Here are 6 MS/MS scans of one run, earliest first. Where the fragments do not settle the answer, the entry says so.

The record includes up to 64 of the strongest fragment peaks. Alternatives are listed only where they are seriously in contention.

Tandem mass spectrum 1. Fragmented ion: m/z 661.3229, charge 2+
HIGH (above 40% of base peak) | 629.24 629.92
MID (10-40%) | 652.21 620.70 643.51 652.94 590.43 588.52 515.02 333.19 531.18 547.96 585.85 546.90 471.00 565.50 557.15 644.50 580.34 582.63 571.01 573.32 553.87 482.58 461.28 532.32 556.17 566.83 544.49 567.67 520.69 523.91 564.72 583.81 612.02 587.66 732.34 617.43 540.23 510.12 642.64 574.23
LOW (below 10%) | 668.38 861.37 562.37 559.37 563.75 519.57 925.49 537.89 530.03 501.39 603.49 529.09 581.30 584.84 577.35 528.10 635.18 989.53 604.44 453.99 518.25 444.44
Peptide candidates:
1. RIEAM(ox)N(deam)EKGEK (95%)
Fragment assignments:
333.19  y3
444.44  y4-NH3
461.28  y4
590.43  y5
617.43  b5
652.21  precursor-H2O++
732.34  b6
861.37  b7
989.53  b8

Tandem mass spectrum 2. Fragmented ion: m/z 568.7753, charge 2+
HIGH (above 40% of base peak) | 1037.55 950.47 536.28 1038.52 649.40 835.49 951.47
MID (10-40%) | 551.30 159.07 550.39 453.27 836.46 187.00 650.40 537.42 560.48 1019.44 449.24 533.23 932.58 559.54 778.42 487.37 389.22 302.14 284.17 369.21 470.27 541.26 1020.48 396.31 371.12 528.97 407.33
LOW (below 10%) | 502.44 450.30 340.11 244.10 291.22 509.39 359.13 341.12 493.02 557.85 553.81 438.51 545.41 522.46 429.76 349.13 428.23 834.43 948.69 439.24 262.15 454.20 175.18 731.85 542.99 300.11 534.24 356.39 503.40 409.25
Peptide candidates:
1. VSN(deam)GELSGTSGK (99%)
Fragment assignments:
159.07  a2
187.00  b2
284.17  b3-H2O
291.22  y3
302.14  b3
359.13  b4
409.25  y9-H2O++
449.24  y5
470.27  b5-H2O
536.28  y6
537.42  y6 iso1
649.40  y7
650.40  y7 iso1
778.42  y8
835.49  y9
836.46  y9 iso1
950.47  y10
951.47  y10 iso1
1019.44  y11-H2O
1037.55  y11
1038.52  y11 iso1

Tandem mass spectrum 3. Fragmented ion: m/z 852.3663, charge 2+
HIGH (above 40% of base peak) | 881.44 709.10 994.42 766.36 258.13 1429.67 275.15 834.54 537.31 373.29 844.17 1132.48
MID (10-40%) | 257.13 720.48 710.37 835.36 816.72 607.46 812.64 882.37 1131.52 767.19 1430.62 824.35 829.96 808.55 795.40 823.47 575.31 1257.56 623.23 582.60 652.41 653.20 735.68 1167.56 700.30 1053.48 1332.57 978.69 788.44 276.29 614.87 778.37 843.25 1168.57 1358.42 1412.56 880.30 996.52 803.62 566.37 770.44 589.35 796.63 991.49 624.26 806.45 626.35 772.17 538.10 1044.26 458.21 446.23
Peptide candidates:
1. ATN(deam)GNNHLGGDDFDQK (65%)
2. ATNGN(deam)NHLGGDDFDQK (25%)
3. ATNGNN(deam)HLGGDDFDQK (10%)
The fragments leave the site open.
Fragment assignments (best match):
257.13  y2-H2O
258.13  y2-NH3
275.15  y2
537.31  y4
566.37  y10++
623.23  y11++
652.41  y5
709.10  y13++
710.37  b7
766.36  y14++
795.40  a8
816.72  y15++
823.47  b8
824.35  y7
843.25  precursor-H2O++
844.17  precursor-NH3++
880.30  b9
881.44  y8
882.37  y8 iso1
994.42  y9
1131.52  y10
1167.56  b12
1168.57  b12 iso1
1412.56  b14-NH3
1429.67  b14
1430.62  b14 iso1

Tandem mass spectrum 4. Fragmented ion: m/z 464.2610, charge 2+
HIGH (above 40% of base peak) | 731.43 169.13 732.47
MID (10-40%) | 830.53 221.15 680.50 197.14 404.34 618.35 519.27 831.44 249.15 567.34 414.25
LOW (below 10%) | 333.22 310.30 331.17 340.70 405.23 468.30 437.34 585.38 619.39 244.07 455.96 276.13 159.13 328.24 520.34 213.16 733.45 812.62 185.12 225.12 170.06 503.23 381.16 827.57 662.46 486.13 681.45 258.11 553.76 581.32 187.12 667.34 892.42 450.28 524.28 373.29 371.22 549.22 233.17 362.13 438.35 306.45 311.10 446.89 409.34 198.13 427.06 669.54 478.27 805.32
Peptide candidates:
1. PVLVDAGEK (99%)
Fragment assignments:
169.13  a2
197.14  b2
276.13  y2
310.30  b3
333.22  y3
404.34  y4
405.23  y4 iso1
409.34  b4
519.27  y5
520.34  y5 iso1
524.28  b5
618.35  y6
619.39  y6 iso1
731.43  y7
732.47  y7 iso1
830.53  y8
831.44  y8 iso1

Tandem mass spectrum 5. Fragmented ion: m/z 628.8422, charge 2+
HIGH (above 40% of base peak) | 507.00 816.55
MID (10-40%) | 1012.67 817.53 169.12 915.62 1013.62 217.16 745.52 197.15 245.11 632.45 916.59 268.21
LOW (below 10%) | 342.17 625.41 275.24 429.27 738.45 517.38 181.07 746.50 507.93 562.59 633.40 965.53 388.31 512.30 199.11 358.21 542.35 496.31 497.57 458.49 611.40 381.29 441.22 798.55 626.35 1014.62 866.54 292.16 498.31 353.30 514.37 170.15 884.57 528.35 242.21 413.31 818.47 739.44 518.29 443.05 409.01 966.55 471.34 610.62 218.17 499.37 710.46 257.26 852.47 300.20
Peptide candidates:
1. DEPVAIDEIKK (99%)
Fragment assignments:
217.16  a2
245.11  b2
257.26  y2-H2O
275.24  y2
342.17  b3
388.31  y3
413.31  a4
441.22  b4
458.49  y8++
507.00  y9++
512.30  b5
517.38  y4
518.29  y4 iso1
625.41  b6
626.35  b6 iso1
632.45  y5
633.40  y5 iso1
745.52  y6
746.50  y6 iso1
798.55  y7-H2O
816.55  y7
817.53  y7 iso1
915.62  y8
916.59  y8 iso1
1012.67  y9
1013.62  y9 iso1

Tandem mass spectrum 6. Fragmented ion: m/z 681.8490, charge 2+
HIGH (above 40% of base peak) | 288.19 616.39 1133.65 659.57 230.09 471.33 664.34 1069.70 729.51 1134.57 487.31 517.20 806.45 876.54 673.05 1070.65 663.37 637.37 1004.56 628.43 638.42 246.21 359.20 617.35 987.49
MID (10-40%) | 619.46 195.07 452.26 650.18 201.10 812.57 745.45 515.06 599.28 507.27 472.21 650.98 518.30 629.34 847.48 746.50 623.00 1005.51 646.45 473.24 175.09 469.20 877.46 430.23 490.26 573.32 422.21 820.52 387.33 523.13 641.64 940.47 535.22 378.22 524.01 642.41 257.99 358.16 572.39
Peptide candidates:
1. TQEQM(ox)LEQIVK (99%)
Fragment assignments:
230.09  b2
246.21  y2
359.20  b3
469.20  b4-H2O
487.31  y4
616.39  y5
617.35  y5 iso1
673.05  precursor-H2O++
729.51  y6
876.54  y7
877.46  y7 iso1
1004.56  y8
1005.51  y8 iso1
1133.65  y9
1134.57  y9 iso1

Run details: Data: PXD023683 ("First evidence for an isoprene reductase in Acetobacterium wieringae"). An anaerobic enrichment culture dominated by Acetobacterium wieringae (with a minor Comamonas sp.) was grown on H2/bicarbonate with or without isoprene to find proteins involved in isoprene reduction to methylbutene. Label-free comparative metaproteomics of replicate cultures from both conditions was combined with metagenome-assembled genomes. The sample: organism: enrichment culture (Acetobacterium wieringae and Comamonas sp.); material: cells; medium: H2/bicarbonate minimal medium; treatment: isoprene; time: 10 days. Peptides were produced with trypsin as the protease. Acquisition details: instrument Orbitrap Fusion Lumos, fragmentation HCD. MS2 resolution: low (0.5 m/z tolerance).